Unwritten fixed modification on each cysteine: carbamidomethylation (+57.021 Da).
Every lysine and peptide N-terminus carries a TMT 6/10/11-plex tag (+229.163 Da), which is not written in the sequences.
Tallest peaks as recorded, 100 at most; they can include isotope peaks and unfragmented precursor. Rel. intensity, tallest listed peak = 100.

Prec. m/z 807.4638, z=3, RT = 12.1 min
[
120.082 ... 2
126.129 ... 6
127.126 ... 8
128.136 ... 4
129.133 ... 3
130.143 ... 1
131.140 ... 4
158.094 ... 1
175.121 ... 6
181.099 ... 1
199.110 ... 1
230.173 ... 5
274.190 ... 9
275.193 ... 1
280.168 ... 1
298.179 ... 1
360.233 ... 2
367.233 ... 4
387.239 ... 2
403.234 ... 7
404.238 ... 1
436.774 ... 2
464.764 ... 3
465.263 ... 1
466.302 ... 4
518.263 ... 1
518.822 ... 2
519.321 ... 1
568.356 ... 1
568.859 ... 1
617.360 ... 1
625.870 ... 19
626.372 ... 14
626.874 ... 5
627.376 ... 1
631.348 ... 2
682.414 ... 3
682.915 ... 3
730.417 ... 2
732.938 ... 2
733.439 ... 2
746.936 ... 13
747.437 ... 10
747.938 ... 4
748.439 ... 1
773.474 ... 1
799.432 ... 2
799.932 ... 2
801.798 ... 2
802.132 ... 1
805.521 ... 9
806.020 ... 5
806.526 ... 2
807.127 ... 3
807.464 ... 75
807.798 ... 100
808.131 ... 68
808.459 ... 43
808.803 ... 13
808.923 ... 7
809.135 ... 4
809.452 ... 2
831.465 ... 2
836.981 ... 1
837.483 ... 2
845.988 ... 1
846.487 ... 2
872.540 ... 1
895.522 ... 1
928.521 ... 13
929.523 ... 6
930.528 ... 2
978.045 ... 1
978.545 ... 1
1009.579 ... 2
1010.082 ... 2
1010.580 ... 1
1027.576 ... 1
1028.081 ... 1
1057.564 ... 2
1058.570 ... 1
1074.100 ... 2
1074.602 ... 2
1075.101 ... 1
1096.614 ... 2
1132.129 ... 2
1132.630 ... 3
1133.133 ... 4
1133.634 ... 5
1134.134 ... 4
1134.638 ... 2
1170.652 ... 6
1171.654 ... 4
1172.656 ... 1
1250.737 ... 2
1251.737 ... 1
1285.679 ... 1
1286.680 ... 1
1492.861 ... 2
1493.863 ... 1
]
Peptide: HVPRAVFVDLEPTVIDEVR (99%)
Formula: C107[13C]4H179N28[15N]O31 | Precursor error: +11.1 ppm | Backbone bonds with an ion: 15 of 18 | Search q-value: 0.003 | Measured neutral mass: 2419.370 Da
Fragment ions: prec+++ isotope = 807.798; prec+++ = 807.464; prec+++ 2nd isotope = 808.131; prec+++ 3rd isotope = 808.459; b9++ = 625.870; b9++ isotope = 626.372; y8+ = 928.521; b11++ = 746.936; b11++ isotope = 747.437; y2+ = 274.190; reporter ion = 127.126; y3+ = 403.234; reporter ion = 126.129; y8+ isotope = 929.523; y1+ = 175.121; y10+ = 1170.652; tag ion = 230.173; b9++ 2nd isotope = 626.874; b11++ 2nd isotope = 747.938; b2+ = 466.302; reporter ion = 131.140; b1+ = 367.233; reporter ion = 128.136; y10+ isotope = 1171.654; b10++ = 682.414; reporter ion = 129.133; b10++ isotope = 682.915; y8++ = 464.764; b5-NH3++ = 387.239; b16++ isotope = 1010.082; y5+ = 631.348; b17++ isotope = 1074.602; y9+ = 1057.564; b16++ = 1009.579; y7+ = 831.465; y8+ 2nd isotope = 930.528; y6+ = 730.417; b9+ = 1250.737; b6-NH3++ = 436.774; b17++ = 1074.100; b7++ = 518.822; b11+ = 1492.861; b13-H2O++ isotope = 837.483; b4++ = 360.233; immonium F = 120.082; b13++ isotope = 846.487; b8++ = 568.356; b13++ = 845.988; b11+ isotope = 1493.863; reporter ion = 130.143; y11+ = 1285.679; b13-H2O++ = 836.981; y4+ = 518.263; b11++ 3rd isotope = 748.439; y3+ isotope = 404.238; int(PT) = 199.110; y17++ isotope = 978.545; y8++ isotope = 465.263; b9+ isotope = 1251.737; b16++ 2nd isotope = 1010.580; y10+ 2nd isotope = 1172.656; int(PTV-H2O) = 280.168; b9++ 3rd isotope = 627.376; b7++ isotope = 519.321; y18++ = 1027.576; b17++ 2nd isotope = 1075.101; b8++ isotope = 568.859; y1-NH3+ = 158.094; b6-NH3+ = 872.540; y11+ isotope = 1286.680; b9-NH3++ = 617.360; y18++ isotope = 1028.081; b14++ = 895.522; int(PTV) = 298.179; y2+ isotope = 275.193; b5-NH3+ = 773.474; y17++ = 978.045; y9+ isotope = 1058.570; int(PT-H2O) = 181.099

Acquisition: In terms of species, the sample is from Sus scrofa. The proteins were cleaved with trypsin. Setup: LTQ Orbitrap Velos, HCD.